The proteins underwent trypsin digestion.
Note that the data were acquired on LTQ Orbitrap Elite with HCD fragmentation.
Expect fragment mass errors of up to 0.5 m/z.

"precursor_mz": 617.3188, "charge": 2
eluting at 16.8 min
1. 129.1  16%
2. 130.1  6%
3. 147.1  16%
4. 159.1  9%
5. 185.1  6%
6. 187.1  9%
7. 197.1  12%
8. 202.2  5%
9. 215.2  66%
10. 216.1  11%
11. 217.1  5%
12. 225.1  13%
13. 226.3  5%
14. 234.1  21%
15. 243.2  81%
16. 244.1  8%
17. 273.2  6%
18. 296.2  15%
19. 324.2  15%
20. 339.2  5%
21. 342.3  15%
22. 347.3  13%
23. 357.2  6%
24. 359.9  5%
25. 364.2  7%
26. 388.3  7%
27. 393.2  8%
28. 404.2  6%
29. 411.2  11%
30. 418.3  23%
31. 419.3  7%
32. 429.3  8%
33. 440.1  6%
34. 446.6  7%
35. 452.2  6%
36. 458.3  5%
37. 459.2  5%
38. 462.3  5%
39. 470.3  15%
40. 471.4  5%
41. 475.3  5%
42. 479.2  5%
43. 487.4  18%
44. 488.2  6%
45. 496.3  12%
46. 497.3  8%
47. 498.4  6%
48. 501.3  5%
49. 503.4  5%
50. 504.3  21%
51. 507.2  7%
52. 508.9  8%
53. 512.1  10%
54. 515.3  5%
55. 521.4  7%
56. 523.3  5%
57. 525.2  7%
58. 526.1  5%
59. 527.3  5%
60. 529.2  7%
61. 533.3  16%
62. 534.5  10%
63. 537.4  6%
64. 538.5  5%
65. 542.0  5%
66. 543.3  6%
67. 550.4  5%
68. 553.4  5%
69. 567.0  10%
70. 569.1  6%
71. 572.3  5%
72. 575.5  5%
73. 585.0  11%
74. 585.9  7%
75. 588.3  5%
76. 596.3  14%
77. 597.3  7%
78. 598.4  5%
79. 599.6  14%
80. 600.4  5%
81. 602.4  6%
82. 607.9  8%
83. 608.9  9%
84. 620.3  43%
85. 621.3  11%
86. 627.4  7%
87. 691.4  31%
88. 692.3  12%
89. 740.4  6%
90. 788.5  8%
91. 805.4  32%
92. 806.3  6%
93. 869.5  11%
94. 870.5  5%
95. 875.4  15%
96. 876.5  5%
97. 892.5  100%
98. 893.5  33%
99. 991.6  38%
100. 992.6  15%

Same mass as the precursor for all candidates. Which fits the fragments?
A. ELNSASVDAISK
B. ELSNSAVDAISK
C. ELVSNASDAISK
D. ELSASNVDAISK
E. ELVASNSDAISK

Which one? C, ELVSNASDAISK.

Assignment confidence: 99%
Peak identities: 129.1 y1-H2O, 147.1 y1, 215.2 a2, 225.1 b2-H2O, 234.1 y2, 243.2 b2, 324.2 b3-H2O, 342.3 b3, 347.3 y3, 411.2 b4-H2O, 418.3 y4, 419.3 y4+i, 429.3 b4, 487.4 y10-H2O^2, 496.3 y10^2, 533.3 y5, 543.3 b5, 596.3 b6-H2O, 602.4 y6-H2O, 620.3 y6, 621.3 y6+i, 691.4 y7, 692.3 y7+i, 805.4 y8, 806.3 y8+i, 869.5 b9-H2O, 875.4 y9-NH3, 876.5 y9-NH3+i, 892.5 y9, 893.5 y9+i, 991.6 y10, 992.6 y10+i